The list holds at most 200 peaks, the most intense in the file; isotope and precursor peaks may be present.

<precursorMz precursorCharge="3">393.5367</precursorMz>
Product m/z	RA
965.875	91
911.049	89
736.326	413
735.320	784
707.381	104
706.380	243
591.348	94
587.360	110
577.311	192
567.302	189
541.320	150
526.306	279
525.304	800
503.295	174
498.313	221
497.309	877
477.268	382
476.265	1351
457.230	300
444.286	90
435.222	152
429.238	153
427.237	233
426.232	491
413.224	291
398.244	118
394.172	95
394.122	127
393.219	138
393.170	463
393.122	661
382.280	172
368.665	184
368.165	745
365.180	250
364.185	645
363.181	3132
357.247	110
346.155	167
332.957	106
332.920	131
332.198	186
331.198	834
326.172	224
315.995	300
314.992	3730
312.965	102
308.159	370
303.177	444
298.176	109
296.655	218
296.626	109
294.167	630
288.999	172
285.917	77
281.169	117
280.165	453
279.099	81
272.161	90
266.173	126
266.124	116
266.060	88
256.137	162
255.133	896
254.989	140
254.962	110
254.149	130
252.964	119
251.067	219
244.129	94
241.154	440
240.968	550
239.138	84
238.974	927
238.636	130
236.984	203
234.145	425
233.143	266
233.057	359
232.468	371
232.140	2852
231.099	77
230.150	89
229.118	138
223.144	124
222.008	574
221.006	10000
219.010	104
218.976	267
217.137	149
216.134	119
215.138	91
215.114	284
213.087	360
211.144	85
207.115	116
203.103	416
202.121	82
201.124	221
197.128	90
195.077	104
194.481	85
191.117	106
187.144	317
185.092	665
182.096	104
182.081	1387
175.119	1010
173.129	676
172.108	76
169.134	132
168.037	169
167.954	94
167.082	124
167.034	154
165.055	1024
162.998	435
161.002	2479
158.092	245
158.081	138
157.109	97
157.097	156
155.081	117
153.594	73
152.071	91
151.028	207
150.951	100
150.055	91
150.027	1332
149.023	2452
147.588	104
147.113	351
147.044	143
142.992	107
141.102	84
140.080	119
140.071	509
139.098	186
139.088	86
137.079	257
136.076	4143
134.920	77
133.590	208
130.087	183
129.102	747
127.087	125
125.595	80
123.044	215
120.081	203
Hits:
* RHYYDIPSK | 95%
PTMs: none | Molecular formula: C54H79N15O15 | Precursor error: +0.2 ppm | Explained intensity: 16% | Bond coverage: 6 of 8 | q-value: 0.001 | Protein: 3-hydroxyacyl-CoA dehydrogenase (GCM10007049_11080, A0A918PRJ7) | Protein's organism: Echinicola pacifica | Observed mass: 1177.588 Da | Residues the ladder does not order: R1-H2, Y4-D5
Peak annotations: [(136.076, "imm. Y"), (331.198, "y3+"), (735.320, "b5+"), (129.102, "y1-H2O+"), (368.165, "b5++"), (294.167, "b2+"), (234.145, "y2+"), (736.326, "b5+ isotope"), (147.113, "y1+"), (457.230, "b3+"), (137.079, "imm. Y isotope"), (332.198, "y3+ isotope"), (368.665, "b5++ isotope"), (130.087, "y1-NH3+"), (157.097, "y3-H2O++"), (429.238, "a3+"), (229.118, "b3++"), (266.173, "a2+"), (216.134, "y2-H2O+"), (147.588, "b2++"), (444.286, "y4+")]

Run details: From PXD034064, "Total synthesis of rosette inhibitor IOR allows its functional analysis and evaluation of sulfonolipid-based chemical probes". Proteolysis was carried out with trypsin.